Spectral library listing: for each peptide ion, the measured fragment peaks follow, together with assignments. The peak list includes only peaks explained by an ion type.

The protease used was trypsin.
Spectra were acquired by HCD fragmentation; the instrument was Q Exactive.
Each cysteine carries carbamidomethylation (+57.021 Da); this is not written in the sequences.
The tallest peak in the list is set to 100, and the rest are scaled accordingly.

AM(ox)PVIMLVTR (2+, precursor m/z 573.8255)
86.10 <100> Imm-L/I
104.05 <8> Imm-M
155.08 <19> b2-CH4SO
158.09 <15> y1-NH3
175.12 <35> y1
219.08 <12> b2
310.21 <9> internal-PVI
375.24 <8> y3
488.32 <6> y4
619.36 <16> y5
732.44 <27> y6
831.51 <9> y7
928.57 <59> y8
P(correct): 99%